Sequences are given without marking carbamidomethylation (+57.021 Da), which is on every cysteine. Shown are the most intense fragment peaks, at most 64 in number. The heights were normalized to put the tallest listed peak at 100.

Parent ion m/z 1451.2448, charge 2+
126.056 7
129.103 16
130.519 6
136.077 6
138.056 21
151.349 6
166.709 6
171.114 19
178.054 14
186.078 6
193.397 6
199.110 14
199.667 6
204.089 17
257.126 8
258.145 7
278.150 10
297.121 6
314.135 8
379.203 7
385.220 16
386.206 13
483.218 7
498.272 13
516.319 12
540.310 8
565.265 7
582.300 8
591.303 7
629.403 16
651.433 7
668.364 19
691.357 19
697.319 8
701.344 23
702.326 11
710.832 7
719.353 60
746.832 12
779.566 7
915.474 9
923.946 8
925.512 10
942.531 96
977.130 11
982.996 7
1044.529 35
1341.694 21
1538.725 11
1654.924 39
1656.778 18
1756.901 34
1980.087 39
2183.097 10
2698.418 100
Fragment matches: none
Match: not identified

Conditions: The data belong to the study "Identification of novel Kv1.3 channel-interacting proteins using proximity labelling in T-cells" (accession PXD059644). The sample material stems from Homo sapiens. Proximity-labelling proteomics to find proteins interacting with the Kv1.3 potassium channel in Jurkat T cells. TurboID was fused to the N or C terminus of Kv1.3, or to a C-terminal fusion lacking the PDZ-binding motif, and stably expressed. Biotinylated proteins (streptavidin pull-down) and whole-cell proteomes were compared with untransduced control cells (n=3 per group). Experimental condition: strain: Jurkat clone E6-1; material: cells; medium: RPMI-1640 with 10% FBS. Proteins were proteolysed with trypsin. The spectra were recorded on Q Exactive. Fragments with a clear isotope pattern were recalculated as singly charged ions.